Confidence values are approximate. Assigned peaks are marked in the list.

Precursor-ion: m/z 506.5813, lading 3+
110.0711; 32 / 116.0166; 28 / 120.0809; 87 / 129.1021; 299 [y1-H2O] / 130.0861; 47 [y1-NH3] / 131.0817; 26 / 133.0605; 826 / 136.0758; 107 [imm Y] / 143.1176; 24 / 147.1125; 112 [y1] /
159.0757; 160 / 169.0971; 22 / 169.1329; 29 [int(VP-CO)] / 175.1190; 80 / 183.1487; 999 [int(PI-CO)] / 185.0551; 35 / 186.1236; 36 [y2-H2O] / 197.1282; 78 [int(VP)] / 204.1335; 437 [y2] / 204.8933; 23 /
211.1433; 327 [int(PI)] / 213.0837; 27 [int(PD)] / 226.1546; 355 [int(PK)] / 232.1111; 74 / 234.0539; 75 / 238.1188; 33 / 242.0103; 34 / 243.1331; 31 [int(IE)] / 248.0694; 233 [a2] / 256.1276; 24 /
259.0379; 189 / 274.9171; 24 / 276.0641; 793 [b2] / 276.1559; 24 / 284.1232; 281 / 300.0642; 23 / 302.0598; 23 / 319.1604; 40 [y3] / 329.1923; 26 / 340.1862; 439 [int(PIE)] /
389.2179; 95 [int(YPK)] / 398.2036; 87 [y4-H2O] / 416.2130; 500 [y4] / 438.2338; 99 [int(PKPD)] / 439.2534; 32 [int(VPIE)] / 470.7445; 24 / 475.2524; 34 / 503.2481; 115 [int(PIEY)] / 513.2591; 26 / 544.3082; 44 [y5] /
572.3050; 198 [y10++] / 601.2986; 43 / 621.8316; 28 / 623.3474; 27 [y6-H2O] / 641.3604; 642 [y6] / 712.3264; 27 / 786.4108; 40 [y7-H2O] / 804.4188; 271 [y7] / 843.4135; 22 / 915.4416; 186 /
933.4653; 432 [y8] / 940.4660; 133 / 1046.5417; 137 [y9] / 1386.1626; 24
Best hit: DC[Carbamidomethyl]VPIEYPKPDGK
Match confidence: near certain
Precursor error: -0.7 ppm; Matched intensity: 72%; Neutral mass: 1516.722 Da; Order not shown by the fragments: D1-C2

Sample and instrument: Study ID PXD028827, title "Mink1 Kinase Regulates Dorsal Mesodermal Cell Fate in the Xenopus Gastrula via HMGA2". The sample was taken from Xenopus tropicalis. The sample: material: whole embryo lysate, soluble fraction; genotype: wild type; treatment: uninjected control; time: stage 12. Source instrument: LTQ Orbitrap Elite.